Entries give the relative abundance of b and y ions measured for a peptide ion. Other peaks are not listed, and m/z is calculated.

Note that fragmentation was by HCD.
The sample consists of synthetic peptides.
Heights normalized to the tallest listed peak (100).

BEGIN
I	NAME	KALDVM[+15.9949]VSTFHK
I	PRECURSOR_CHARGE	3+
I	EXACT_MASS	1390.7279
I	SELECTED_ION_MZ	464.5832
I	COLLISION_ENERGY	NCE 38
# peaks
527.319|100 b(5),284.172|62 y(2),619.320|55 y(5),428.250|43 b(4),718.388|25 y(6),
431.240|21 y(3),532.288|18 y(4),147.113|16 y(1),313.223|14 b(3),674.354|14 b(6),
200.139|4 b(2),865.424|3 y(7),310.164|2 y(5)++,337.681|2 b(6)++,1079.519|2 y(9),
266.648|1 y(4)++,773.423|1 b(7)
END

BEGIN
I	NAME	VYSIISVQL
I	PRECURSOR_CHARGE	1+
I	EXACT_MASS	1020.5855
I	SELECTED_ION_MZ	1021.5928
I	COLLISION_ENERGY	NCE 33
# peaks
350.171|100 b(3),263.139|55 b(2),463.255|45 b(4),260.160|31 y(2),576.339|14 b(5),
359.229|9 y(3),663.371|8 b(6),446.261|5 y(4),559.345|5 y(5),762.440|3 b(7)
END

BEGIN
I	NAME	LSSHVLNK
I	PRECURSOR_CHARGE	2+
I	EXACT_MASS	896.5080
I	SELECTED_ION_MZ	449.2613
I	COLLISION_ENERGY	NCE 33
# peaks
147.113|100 y(1),524.283|49 b(5),784.431|43 y(7),392.719|42 y(7)++,697.399|31 y(6),
261.156|29 y(2),374.240|29 y(3),473.308|29 y(4),349.203|25 y(6)++,610.367|25 y(5),
425.214|19 b(4),201.123|18 b(2),305.687|16 y(5)++,637.367|12 b(6)
END

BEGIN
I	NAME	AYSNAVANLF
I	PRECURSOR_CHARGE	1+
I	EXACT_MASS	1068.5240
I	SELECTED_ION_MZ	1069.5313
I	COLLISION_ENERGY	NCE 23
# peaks
904.452|100 b(9),606.288|42 b(6),677.325|23 b(7),791.368|21 b(8),507.220|18 b(5),
563.319|9 y(5),835.431|5 y(8),634.356|4 y(6),436.183|3 b(4),464.250|3 y(4),
748.399|3 y(7)
END

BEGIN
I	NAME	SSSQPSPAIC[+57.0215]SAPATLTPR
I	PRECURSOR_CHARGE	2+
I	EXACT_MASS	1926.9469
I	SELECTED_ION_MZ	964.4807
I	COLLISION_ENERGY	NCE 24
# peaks
769.903|100 y(15)++,1354.715|37 y(13),755.441|36 y(7),1073.541|36 y(10),1538.800|34 y(15),
677.861|24 y(13)++,390.162|16 b(4),373.219|15 y(3),574.247|15 b(6),272.172|14 y(2),
855.421|12 b(9),913.510|11 y(9),1186.625|11 y(11),175.071|8 b(2),1173.521|8 b(12),
826.478|6 y(8),833.933|6 y(16)++,1441.747|6 y(14),742.337|5 b(8),486.303|4 y(4),
587.351|4 y(5),877.449|4 y(17)++,1015.451|4 b(10),487.215|3 b(5),1656.790|3 b(17),
1257.662|2 y(12),1555.742|2 b(16),262.103|1 b(3),721.377|1 y(14)++,920.965|1 y(18)++,
1102.483|1 b(11),1341.610|1 b(14)
END

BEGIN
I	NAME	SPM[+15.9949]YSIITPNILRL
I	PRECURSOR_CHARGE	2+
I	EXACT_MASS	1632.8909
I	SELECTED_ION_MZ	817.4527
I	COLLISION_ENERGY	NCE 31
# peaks
939.599|100 y(8),826.515|77 y(7),725.467|69 y(6),1139.715|64 y(10),1052.683|44 y(9),
1302.778|34 y(11),495.191|27 b(4),582.223|19 b(5),332.127|18 b(3),773.937|15 y(13)++,
695.307|9 b(6),185.092|8 b(2),401.287|7 y(3),288.203|6 y(2),909.439|4 b(8),
514.371|3 y(4)
END

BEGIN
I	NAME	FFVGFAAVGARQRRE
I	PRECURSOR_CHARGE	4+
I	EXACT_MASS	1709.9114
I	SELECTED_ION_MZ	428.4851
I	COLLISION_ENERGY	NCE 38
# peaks
557.315|100 y(10)++,659.360|97 y(12)++,295.144|48 b(2),521.797|48 y(9)++,304.162|45 y(2),
420.902|23 y(11)+++,486.278|21 y(8)++,436.744|20 y(7)++,439.909|20 y(12)+++,630.850|20 y(11)++,
371.879|15 y(10)+++,472.932|8 y(13)+++,839.445|8 b(8),708.895|6 y(13)++,148.060|5 y(1),
348.200|5 y(9)+++,324.521|3 y(8)+++,372.715|3 y(5)++,460.263|3 y(3),588.321|3 y(4),
408.233|2 y(6)++
END

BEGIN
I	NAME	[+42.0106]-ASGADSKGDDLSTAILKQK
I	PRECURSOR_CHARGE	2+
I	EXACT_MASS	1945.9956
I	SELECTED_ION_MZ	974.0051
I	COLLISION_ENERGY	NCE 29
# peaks
752.422|100 y(14)++,516.350|86 y(4),1288.711|85 y(12),403.266|84 y(3),900.952|72 b(18)++,
275.171|63 y(2),946.375|56 b(10),917.481|52 y(18)++,1001.635|43 y(9),258.108|38 b(3),
831.348|34 b(9),329.146|31 b(4),629.434|31 y(5),888.551|31 y(8),531.205|28 b(6),
1116.662|26 y(10),1431.660|26 b(15),708.906|25 y(13)++,845.455|23 y(16)++,809.936|22 y(15)++,
716.321|20 b(8),873.965|19 y(17)++,444.173|18 b(5),1318.576|18 b(14),1544.744|16 b(16),
530.233|13 b(11)++,801.519|13 y(7),700.472|12 y(6),1059.459|10 b(11),1231.689|10 y(11),
1416.806|10 y(13),1503.838|10 y(14),1672.839|10 b(17),201.087|9 b(2),659.792|9 b(14)++,
1618.865|6 y(15),1146.491|5 b(12),147.113|4 y(1)
END

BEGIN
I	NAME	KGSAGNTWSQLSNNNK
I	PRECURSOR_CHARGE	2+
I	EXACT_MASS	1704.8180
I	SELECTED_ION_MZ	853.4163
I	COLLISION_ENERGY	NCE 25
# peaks
789.369|100 y(15)++,904.448|91 y(8),1130.559|88 b(11),576.274|79 y(5),780.363|76 b(15)++,
802.384|61 b(8),489.242|42 y(4),1090.528|39 y(9),1217.591|39 b(12),261.156|24 y(2),
616.305|21 b(7),689.358|21 y(6),1191.575|18 y(10),1362.640|18 y(12),515.257|15 b(6),
723.342|15 b(14)++,889.416|15 b(9),1017.475|15 b(10)
END

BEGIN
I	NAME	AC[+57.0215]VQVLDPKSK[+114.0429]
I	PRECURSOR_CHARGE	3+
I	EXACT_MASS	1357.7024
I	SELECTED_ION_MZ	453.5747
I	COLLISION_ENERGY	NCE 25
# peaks
573.336|100 y(4),232.075|55 b(2),558.270|51 b(5),287.171|50 y(4)++,459.202|28 b(4),
688.362|26 y(5),900.515|23 y(7),801.446|20 y(6),331.143|16 b(3),348.188|8 y(2),
786.381|7 b(7),344.685|6 y(5)++,476.283|6 y(3),514.790|6 y(8)++,564.325|6 y(9)++,
671.354|6 b(6),261.156|3 y(1),401.227|3 y(6)++,450.761|2 y(7)++,644.340|2 y(10)++,
1028.573|2 y(8)
END

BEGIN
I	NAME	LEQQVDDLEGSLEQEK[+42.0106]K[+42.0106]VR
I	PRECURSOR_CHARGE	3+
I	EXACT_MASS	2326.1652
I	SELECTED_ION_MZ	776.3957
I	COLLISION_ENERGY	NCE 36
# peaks
1000.542|100 y(7),871.500|90 y(6),243.134|71 b(2),614.398|69 y(4),175.119|67 y(1),
743.441|66 y(5),444.293|53 y(3),274.187|45 y(2),828.373|30 b(7),1257.680|26 y(10),
1113.626|12 y(8),371.193|10 b(3),499.251|10 b(4),713.346|10 b(6),598.320|9 b(5),
941.457|6 b(8),307.703|5 y(4)++
END

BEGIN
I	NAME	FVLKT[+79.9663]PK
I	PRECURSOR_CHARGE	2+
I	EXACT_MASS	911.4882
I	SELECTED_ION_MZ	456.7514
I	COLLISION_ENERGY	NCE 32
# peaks
666.359|100 y(5),244.166|62 y(2),147.113|41 y(1),247.144|31 b(2),553.275|21 y(4),
765.427|16 y(6),360.228|10 b(3),383.217|8 y(6)++,425.180|6 y(3),333.683|4 y(5)++,
669.337|4 b(5)
END

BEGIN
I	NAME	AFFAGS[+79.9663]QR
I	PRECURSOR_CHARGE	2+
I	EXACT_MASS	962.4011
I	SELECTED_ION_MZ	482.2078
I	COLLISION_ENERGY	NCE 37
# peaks
219.113|100 b(2),175.119|94 y(1),303.178|39 y(2),598.234|26 y(5),366.181|15 b(3),
745.303|11 y(6),527.197|7 y(4)
END